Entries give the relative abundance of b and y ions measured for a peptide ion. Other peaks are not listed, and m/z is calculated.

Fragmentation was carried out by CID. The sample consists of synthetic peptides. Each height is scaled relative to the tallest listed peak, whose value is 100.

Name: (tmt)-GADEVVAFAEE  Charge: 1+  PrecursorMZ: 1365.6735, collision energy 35
<peaks>
473.26 [39.0] b3,
602.30 [41.0] b4,
701.37 [57.0] b5,
800.44 [80.0] b6,
871.47 [100.0] b7,
1018.54 [89.0] b8,
1089.58 [67.0] b9,
1218.62 [76.0] b10
</peaks>

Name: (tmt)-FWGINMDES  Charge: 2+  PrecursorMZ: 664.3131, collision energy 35
<peaks>
235.09 [4.1] y2,
350.12 [8.2] y3,
377.24 [16.4] b1,
481.16 [5.5] y4,
563.32 [16.4] b2,
595.20 [34.2] y5,
620.34 [11.0] b3,
708.29 [1.4] y6,
733.42 [100.0] b4,
765.31 [5.5] y7,
847.47 [31.5] b5,
951.39 [6.8] y8,
978.51 [49.3] b6,
1093.53 [21.9] b7
</peaks>

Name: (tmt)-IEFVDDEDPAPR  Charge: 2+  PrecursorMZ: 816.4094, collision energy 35
<peaks>
272.17 [2.0] y2,
343.21 [5.0] y3,
440.26 [99.0] y4,
472.30 [6.0] b2,
555.29 [2.0] y5,
619.37 [3.0] b3,
684.33 [8.0] y6,
718.43 [5.0] b4,
799.36 [16.0] y7,
833.46 [14.0] b5,
914.39 [4.0] y8,
948.49 [16.0] b6,
1013.45 [2.0] y9,
1077.53 [5.0] b7,
1160.52 [5.0] y10,
1192.56 [100.0] b8,
1289.56 [4.0] y11,
1360.65 [2.0] b10,
1457.70 [6.0] b11
</peaks>

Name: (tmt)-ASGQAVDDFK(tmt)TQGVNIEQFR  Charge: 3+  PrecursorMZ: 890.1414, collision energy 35
<peaks>
301.21 [2.0] b1,
322.19 [1.0] y2,
388.24 [2.0] b2,
445.26 [2.0] b3,
450.25 [8.0] y3,
545.79 [2.0] y9^2,
573.32 [6.0] b4,
579.29 [3.0] y4,
644.36 [6.0] b5,
692.37 [2.0] y5,
739.41 [14.0] b10^2,
743.42 [5.0] b6,
774.94 [6.0] y11^2,
789.93 [4.0] b11^2,
806.42 [7.0] y6,
848.47 [100.0] y12^2,
853.96 [15.0] b12^2,
858.45 [31.0] b7,
882.47 [2.0] b13^2,
905.48 [24.0] y7,
932.00 [6.0] b14^2,
962.51 [9.0] y8,
963.50 [7.0] y14^2,
973.48 [42.0] b8,
989.03 [14.0] b15^2,
1013.03 [3.0] y15^2,
1045.57 [7.0] b16^2,
1048.55 [5.0] y16^2,
1090.56 [5.0] y9,
1110.09 [22.0] b17^2,
1112.58 [1.0] y17^2,
1120.55 [3.0] b9,
1141.09 [6.0] y18^2,
1174.12 [4.0] b18^2,
1184.61 [17.0] y19^2,
1191.61 [9.0] y10,
1247.65 [16.0] b19^2,
1695.94 [1.0] y12
</peaks>

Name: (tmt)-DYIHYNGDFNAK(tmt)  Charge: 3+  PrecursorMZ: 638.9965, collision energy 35
<peaks>
345.20 [8.0] b1,
354.72 [2.0] y4^2,
376.28 [38.0] y1,
379.71 [37.0] b4^2,
440.74 [2.0] y6^2,
447.31 [37.0] y2,
461.24 [16.0] b5^2,
497.76 [4.0] y7^2,
508.26 [9.0] b2,
518.26 [48.0] b6^2,
546.77 [16.0] b7^2,
561.36 [56.0] y3,
579.29 [17.0] y8^2,
604.28 [100.0] b8^2,
621.34 [62.0] b3,
647.82 [6.0] y9^2,
677.82 [39.0] b9^2,
704.36 [1.0] y10^2,
708.42 [57.0] y4,
734.84 [47.0] b10^2,
758.40 [48.0] b4,
770.36 [22.0] b11^2,
785.90 [7.0] y11^2,
823.45 [13.0] y5,
880.47 [43.0] y6,
921.47 [5.0] b5,
994.52 [22.0] y7,
1035.51 [1.0] b6,
1157.58 [8.0] y8
</peaks>

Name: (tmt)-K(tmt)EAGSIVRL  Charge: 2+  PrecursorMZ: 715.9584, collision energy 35
<peaks>
387.27 [6.7] y3,
422.75 [6.7] y8^2,
466.28 [66.7] b5^2,
500.36 [13.3] y4,
522.83 [53.3] b6^2,
572.36 [53.3] b7^2,
587.43 [86.7] b1,
644.41 [20.0] y6,
650.41 [100.0] b8^2,
787.51 [13.3] b3,
844.49 [46.7] y8,
931.56 [20.0] b5,
1044.65 [20.0] b6,
1143.71 [33.3] b7
</peaks>

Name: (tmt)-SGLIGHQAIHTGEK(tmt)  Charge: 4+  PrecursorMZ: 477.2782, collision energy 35
<peaks>
305.18 [1.6] y6^3,
332.20 [21.9] y4^2,
374.22 [6.2] b2,
376.28 [43.8] y1,
397.74 [42.2] b6^2,
400.73 [10.9] y5^2,
415.24 [43.8] b10^3,
417.23 [23.4] y9^3,
436.24 [20.3] y10^3,
448.92 [60.9] b11^3,
457.27 [14.1] y6^2,
461.77 [100.0] b7^2,
487.31 [57.8] b3,
492.79 [15.6] y7^2,
497.29 [51.6] b8^2,
505.32 [43.8] y2,
511.63 [31.2] y12^3,
530.64 [9.4] y13^3,
553.83 [68.8] b9^2,
556.82 [26.6] y8^2,
562.34 [57.8] y3,
600.39 [37.5] b4,
622.36 [54.7] b10^2,
625.35 [14.1] y9^2,
653.86 [25.0] y10^2,
657.41 [62.5] b5,
663.39 [25.0] y4,
672.88 [1.6] b11^2,
701.39 [3.1] b12^2,
794.47 [6.2] b6,
795.45 [1.6] y13^2,
800.45 [3.1] y5,
1106.65 [1.6] b9
</peaks>

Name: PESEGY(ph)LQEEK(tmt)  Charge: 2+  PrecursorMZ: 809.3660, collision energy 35
<peaks>
314.13 [4.0] b3,
376.28 [15.0] y1,
443.18 [5.0] b4,
500.20 [1.0] b5,
505.32 [22.0] y2,
559.77 [2.0] y6^2,
588.28 [2.0] y7^2,
634.36 [23.0] y3,
652.80 [1.0] y8^2,
696.32 [10.0] y9^2,
743.23 [14.0] b6,
760.84 [100.0] y10^2,
762.42 [26.0] y4,
856.31 [7.0] b7,
875.50 [29.0] y5,
984.37 [7.0] b8,
1113.41 [8.0] b9,
1118.53 [7.0] y6,
1175.55 [23.0] y7,
1242.46 [7.0] b10,
1391.63 [5.0] y9
</peaks>

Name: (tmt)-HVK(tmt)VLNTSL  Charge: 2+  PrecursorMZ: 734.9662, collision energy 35
<peaks>
367.23 [21.0] b1,
461.82 [41.0] b4^2,
466.30 [15.0] b2,
518.36 [58.0] b5^2,
547.31 [3.0] y5,
575.38 [100.0] b6^2,
625.90 [56.0] b7^2,
646.38 [5.0] y6,
669.42 [88.0] b8^2,
823.56 [8.0] b3,
922.62 [8.0] b4,
1003.63 [29.0] y7,
1035.71 [8.0] b5,
1102.70 [25.0] y8,
1149.75 [3.0] b6
</peaks>